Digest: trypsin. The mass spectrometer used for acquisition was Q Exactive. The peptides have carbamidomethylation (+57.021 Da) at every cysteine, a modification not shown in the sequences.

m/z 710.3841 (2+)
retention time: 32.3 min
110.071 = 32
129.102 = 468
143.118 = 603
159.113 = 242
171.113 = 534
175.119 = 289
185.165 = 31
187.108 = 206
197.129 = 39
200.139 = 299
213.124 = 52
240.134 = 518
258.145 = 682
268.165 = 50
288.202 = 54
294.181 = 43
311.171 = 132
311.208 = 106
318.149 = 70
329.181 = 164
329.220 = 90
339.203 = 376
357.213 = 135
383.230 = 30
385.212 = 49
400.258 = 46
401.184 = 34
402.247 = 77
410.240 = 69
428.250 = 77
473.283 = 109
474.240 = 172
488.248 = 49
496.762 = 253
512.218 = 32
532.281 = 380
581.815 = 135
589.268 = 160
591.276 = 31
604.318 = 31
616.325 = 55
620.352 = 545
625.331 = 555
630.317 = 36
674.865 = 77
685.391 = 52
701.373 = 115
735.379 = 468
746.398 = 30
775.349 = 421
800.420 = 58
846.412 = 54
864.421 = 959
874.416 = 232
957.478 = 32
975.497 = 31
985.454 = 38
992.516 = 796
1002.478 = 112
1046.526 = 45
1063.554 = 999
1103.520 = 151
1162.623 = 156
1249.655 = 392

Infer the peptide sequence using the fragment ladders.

The uncharged mass of the precursor at m/z 710.3841 (2+) is 1418.754 Da.

From a start of water plus a proton (19.018), the y ions read from the C-terminal end:
y1 175.119: +156.101 = R
y2 288.202: +113.083 = L/I
y3 402.247: +114.045 = N
y4 473.283: +71.036 = A
y5 620.352: +147.069 = F
y6 735.379: +115.027 = D
y7 864.421: +129.042 = E
y8 992.516: +128.095 = K
y9 1063.554: +71.038 = A
y10 1162.623: +99.069 = V
y11 1249.655: +87.032 = S
Beyond the last y ion, up to the whole peptide (MH+): 170.11 = a gap that may be A + V, or G + L/I (this step gives no order)

Beginning at a proton (1.007), read the b ions from the N-terminus:
b2 171.113: +170.106 = a gap that may be A + V, or G + L/I (this step gives no order)
b3 258.145: +87.032 = S
b4 357.213: +99.068 = V
b5 428.250: +71.037 = A
b7 685.391: +257.141 = a gap that may be E + K, or R + T (this step gives no order)
b8 800.420: +115.029 = D

That gives [170.106 Da]SVAKEDFANLR; these steps do not settle the rest. Each L may be isoleucine.

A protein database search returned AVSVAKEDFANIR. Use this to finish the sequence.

170.106 = AV (calculated 170.106)
Calculated mass 1418.752 Da; observed 1418.754 Da.

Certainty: confident
Annotated peaks: {"y1": 175.12, "y2": 288.20, "y3": 402.25, "y4": 473.28, "y5": 620.35, "y6": 735.38, "y7": 864.42, "y8": 992.52, "y8(2+)": 496.76, "y9": 1063.55, "y9(2+)": 532.28, "y10": 1162.62, "y10(2+)": 581.82, "y11": 1249.66, "y11(2+)": 625.33, "y12(2+)": 674.87, "b2": 171.11, "b3": 258.15, "b4": 357.21, "b5": 428.25, "b7": 685.39, "b8": 800.42, "b9(2+)": 474.24, "y7-H2O": 846.41, "y8-NH3": 975.50, "y8-NH3(2+)": 488.25, "y9-NH3": 1046.53, "y11-H2O(2+)": 616.33, "b3-H2O": 240.13, "b4-H2O": 339.20, "b5-H2O": 410.24, "a2": 143.12, "a4": 329.22, "a5": 400.26, "precursor-H2O(2+)": 701.37, "int VS-CO": 159.11, "int VS": 187.11, "int AK": 200.14, "int AKE-H2O": 311.17, "int AKE": 329.18}
Probable co-eluting peptide: LGM(+15.99)TQVWDANNR [z=2] - b3 318.15, y5 589.27, y6 775.35, y7 874.42, y8 1002.48, y9 1103.52